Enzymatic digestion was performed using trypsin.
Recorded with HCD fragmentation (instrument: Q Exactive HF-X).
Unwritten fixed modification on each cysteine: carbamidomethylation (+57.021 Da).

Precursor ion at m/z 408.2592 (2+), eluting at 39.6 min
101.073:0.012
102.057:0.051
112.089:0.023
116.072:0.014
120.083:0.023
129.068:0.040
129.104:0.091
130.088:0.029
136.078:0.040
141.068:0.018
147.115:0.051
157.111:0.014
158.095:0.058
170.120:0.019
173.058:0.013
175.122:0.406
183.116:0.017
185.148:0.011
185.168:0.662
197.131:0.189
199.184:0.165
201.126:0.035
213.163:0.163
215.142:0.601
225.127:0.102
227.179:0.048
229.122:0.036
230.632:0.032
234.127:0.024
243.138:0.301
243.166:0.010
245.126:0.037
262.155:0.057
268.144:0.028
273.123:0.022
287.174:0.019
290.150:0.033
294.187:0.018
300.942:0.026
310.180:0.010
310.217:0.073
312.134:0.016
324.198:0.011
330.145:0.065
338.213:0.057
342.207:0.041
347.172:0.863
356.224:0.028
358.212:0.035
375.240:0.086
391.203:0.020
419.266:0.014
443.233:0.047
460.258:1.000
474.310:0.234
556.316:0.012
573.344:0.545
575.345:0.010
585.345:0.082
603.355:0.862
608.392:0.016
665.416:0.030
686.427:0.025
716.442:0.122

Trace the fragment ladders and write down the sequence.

The neutral mass is 814.504 Da for the 2+ precursor at m/z 408.2592.

y ions in order from the C-terminus, measured from water plus a proton (19.018):
y1 175.122: +156.104 = R
y2 262.155: +87.033 = S
y3 375.240: +113.085 = L/I
y4 474.310: +99.070 = V
y5 603.355: +129.045 = E
y6 716.442: +113.087 = L/I
Going from the last y ion to the whole peptide (MH+): 99.07 = V

Beginning at a proton (1.007), read the b ions from the N-terminus:
b2 213.163: +212.156 = a gap (could be L/I + V, in either order)
b3 342.207: +129.044 = E

This spectrum was matched to VIEVLSR, which has a computed mass of 814.491 Da. These steps cannot tell L from I.

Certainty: high, 99%
Assigned peaks: y5+ (603.355), a2+ (185.168), y1+ (175.122), y4+ (474.310), b2+ (213.163), y6+ (716.442), y3+ (375.240), y5-H2O+ (585.345), y1-NH3+ (158.095), y2+ (262.155), imm E (102.057), b3+ (342.207), y2-NH3+ (245.126), y3-NH3+ (358.212), imm R-NH3 (112.089), y1-H2O+ (157.111), b3-H2O+ (324.198)